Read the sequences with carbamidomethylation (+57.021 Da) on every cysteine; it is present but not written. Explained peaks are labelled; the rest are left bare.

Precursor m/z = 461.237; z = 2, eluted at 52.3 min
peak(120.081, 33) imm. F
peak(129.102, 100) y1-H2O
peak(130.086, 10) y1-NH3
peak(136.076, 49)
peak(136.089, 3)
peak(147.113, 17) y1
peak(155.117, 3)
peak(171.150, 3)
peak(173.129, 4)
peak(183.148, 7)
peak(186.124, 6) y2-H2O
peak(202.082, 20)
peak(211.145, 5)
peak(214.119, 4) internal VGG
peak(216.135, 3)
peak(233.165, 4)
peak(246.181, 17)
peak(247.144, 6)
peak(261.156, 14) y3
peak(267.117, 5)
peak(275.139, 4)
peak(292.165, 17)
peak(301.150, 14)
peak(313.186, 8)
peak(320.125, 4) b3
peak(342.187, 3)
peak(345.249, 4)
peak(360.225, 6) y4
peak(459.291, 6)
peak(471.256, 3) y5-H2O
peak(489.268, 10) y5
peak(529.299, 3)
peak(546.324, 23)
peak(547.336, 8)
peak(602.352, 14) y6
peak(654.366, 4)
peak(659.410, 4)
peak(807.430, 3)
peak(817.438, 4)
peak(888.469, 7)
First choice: DGFLEVGGK (near certain)
Modified residues: none
Elemental formula: C41H64N10O14
Explained intensity: 48%
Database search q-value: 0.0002
Source protein: SHSP domain-containing protein (A0A8P4K4R6)
Protein positions: 117-125

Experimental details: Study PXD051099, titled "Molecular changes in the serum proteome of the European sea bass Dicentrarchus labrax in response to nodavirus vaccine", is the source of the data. Species: Dicentrarchus labrax. Recorded for this sample: material: blood serum. enzyme=trypsin. Recorded on Orbitrap Exploris 480.